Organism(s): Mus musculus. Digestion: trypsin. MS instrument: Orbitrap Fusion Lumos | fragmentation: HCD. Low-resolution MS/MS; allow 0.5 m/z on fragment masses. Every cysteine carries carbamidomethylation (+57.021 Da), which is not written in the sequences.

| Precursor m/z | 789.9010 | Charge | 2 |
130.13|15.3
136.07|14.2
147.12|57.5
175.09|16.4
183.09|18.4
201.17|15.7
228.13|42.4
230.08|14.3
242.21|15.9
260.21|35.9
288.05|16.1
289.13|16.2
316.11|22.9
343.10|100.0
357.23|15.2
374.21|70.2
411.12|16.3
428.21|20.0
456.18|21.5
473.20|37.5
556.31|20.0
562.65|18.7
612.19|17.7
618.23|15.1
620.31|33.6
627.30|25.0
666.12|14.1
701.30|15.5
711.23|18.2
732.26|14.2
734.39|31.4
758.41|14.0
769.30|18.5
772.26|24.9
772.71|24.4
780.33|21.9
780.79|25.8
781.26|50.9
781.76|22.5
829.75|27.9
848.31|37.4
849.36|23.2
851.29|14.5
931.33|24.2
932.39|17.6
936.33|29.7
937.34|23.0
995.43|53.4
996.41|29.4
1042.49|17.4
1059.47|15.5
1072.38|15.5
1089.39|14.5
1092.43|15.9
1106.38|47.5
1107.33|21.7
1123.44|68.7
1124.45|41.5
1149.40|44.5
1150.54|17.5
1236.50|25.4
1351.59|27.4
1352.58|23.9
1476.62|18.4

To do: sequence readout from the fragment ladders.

A precursor at m/z 789.9010 with charge 2+ means a neutral mass of 1577.787 Da.

Beginning at water plus a proton (19.018), read the y ions from the C-terminus:
y1 147.12: +128.10 = K/Q
y2 260.21: +113.09 = L/I
y3 374.21: +114.00 = N
y4 473.20: +98.99 = V
y5 620.31: +147.11 = F
y6 734.39: +114.08 = N
y7 848.31: +113.92 = N
y8 995.43: +147.12 = perhaps F, or M(+15.99)
y9 1123.44: +128.01 = K/Q
y10 1236.50: +113.06 = L/I
y11 1351.59: +115.09 = D
Delta mass, final y ion to intact peptide (MH+): 227.20 = perhaps A + R, or K/Q + V, or L/I + N (order unknown)

The b ions, taken from the N-terminus, build up from a proton (1.007):
b2 228.13: +227.12 = perhaps A + R, or K/Q + V, or L/I + N (order unknown)
b3 343.10: +114.97 = D
b4 456.18: +113.08 = L/I
b 1106.38: +650.20 = a stretch of undetermined residues

From these steps alone: <227.12>DL(K/Q)<147.12>NNFVNL(K/Q). Mass does not tell L from I, so L stands for either.

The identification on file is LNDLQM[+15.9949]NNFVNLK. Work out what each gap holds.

227.12 = LN (calculated 227.127)
147.12 = M[+15.9949] (calculated 147.035)
Total: 1577.787 Da calculated, 1577.787 Da from the precursor.

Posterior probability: 99%
What each peak is: y(1) at 147.12; b(2) at 228.13; y(2)-H2O at 242.21; y(2) at 260.21; b(3) at 343.10; y(3)-NH3 at 357.23; y(3) at 374.21; a(4) at 428.21; b(4) at 456.18; y(4) at 473.20; a(5) at 556.31; y(5) at 620.31; y(6) at 734.39; precursor-H2O(2+) at 781.26; y(7) at 848.31; y(7)+i at 849.36; a(8) at 931.33; y(8) at 995.43; y(8)+i at 996.41; b(9)-NH3 at 1089.39; b(9) at 1106.38; b(9)+i at 1107.33; y(9) at 1123.44; y(9)+i at 1124.45; y(10) at 1236.50; y(11) at 1351.59; y(11)+i at 1352.58